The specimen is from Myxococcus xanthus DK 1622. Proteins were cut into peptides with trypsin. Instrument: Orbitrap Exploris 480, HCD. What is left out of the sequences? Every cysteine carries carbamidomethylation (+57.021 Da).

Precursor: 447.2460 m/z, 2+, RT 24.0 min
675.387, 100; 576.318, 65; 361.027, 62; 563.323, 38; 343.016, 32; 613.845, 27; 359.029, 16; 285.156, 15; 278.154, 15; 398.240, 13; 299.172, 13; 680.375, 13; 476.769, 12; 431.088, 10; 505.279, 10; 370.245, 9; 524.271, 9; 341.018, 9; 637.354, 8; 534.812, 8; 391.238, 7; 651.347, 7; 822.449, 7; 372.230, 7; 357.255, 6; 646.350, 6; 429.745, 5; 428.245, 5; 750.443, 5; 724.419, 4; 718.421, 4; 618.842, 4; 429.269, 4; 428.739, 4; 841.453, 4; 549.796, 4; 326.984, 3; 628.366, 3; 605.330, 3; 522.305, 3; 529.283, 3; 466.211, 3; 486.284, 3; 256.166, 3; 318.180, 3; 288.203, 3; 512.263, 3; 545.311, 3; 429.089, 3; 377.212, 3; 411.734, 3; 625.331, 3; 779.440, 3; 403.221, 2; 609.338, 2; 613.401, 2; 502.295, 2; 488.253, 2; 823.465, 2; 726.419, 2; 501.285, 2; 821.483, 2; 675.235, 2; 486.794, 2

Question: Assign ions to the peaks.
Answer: 278.154 [y2] | 391.238 [y3] | 505.279 [y4] | 576.318 [y5] | 675.387 [y6] | 822.449 [y7] | 411.734 [y7^2+] | 318.180 [b3] | 488.253 [y4-NH3] | 403.221 [y7-NH3^2+] | 285.156 [VAN internal] | 299.172 [ANL internal] | 398.240 [VANL internal]

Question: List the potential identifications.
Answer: {"AFVANLMK": 0.90}

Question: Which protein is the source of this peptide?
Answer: Uncharacterized protein (MXAN_2457, Q1D9J3), residues 54 to 61.